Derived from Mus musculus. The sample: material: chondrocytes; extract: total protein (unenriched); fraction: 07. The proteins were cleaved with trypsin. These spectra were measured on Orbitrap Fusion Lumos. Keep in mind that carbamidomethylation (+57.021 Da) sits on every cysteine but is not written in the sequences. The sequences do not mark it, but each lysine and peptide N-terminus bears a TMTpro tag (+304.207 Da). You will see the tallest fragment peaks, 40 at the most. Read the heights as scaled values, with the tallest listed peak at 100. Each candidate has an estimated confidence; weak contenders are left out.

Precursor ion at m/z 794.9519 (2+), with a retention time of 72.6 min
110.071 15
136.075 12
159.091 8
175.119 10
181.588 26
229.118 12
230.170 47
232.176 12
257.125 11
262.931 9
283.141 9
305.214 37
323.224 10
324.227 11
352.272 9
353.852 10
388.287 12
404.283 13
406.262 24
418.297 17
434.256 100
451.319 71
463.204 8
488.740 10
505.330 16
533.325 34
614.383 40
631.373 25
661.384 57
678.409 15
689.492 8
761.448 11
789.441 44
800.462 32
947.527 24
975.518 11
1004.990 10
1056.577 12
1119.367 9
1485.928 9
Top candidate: EVQQWYK (confidence 99%)
PTMs: only the fixed ones
Molecular formula: C62[13C]14H115N13[15N]4O19
Theoretical neutral mass: 1587.8906 Da
Precursor error: -0.9 ppm
Explained intensity: 63%
Protein match: Neuronal calcium sensor 1 (Ncs1, Q8BNY6)
Taxon: Mus musculus
Precursor neutral mass: 1587.889 Da
Order not fixed by the main ion series: none
Assignments: {"434.256": "b(1)", "451.319": "y(1)", "661.384": "b(3)", "789.441": "b(4)", "614.383": "y(2)", "305.214": "whole tag", "533.325": "b(2)", "800.462": "y(3)", "406.262": "a(1)", "947.527": "a(5)", "505.330": "a(2)", "136.075": "immonium Y", "1056.577": "y(5)", "975.518": "b(5)", "761.448": "a(4)", "257.125": "QQ internal", "159.091": "immonium W"}